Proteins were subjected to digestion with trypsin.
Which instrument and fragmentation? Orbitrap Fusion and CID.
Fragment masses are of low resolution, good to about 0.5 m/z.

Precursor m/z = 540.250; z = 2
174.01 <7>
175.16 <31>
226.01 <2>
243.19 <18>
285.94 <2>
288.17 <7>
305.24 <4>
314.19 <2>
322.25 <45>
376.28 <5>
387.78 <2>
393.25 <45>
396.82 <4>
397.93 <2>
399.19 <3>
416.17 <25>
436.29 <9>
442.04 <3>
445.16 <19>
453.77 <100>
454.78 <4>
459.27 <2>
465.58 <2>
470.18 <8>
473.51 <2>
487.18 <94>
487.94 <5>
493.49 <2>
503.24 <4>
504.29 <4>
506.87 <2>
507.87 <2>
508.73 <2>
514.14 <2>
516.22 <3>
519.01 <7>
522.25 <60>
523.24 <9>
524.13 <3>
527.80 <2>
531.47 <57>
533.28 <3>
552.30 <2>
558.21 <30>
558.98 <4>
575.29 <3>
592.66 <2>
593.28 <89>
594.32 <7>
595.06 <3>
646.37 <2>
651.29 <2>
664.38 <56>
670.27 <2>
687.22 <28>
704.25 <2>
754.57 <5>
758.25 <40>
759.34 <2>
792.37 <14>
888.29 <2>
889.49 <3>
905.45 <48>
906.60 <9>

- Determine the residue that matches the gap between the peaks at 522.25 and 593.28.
  Taking the difference yields 71.03, in agreement with alanine (A), residue mass 71.04.

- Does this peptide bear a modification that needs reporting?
  Yes, this peptide carries acetylation on the N-terminus.

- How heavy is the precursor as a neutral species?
  The value is 1078.485 Da, the product of (m/z − 1.00728) and 2.

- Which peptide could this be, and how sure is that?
  [Acetyl]-MNQAAEAFR
Est. probability: 0.99

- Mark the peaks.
  174.01 -> b1+ | 175.16 -> y1+ | 288.17 -> b2+ | 305.24 -> y2-NH3+ | 322.25 -> y2+ | 376.28 -> y3-NH3+ | 393.25 -> y3+ | 396.82 -> y7++ | 399.19 -> b3-NH3+ | 416.17 -> b3+ | 453.77 -> y8++ | 470.18 -> b4-NH3+ | 487.18 -> b4+ | 504.29 -> y4-H2O+ | 522.25 -> y4+ | 523.24 -> y4+ iso1 | 531.47 -> prec-H2O++ | 558.21 -> b5+ | 575.29 -> y5-H2O+ | 593.28 -> y5+ | 594.32 -> y5+ iso1 | 646.37 -> y6-H2O+ | 664.38 -> y6+ | 670.27 -> b6-NH3+ | 687.22 -> b6+ | 758.25 -> b7+ | 759.34 -> b7+ iso1 | 792.37 -> y7+ | 889.49 -> y8-NH3+ | 905.45 -> b8+ | 906.60 -> b8+ iso1

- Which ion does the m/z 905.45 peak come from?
  m/z 905.45 is due to b8+, that is, the first 8 residues (MNQAAEAF), charge 1+.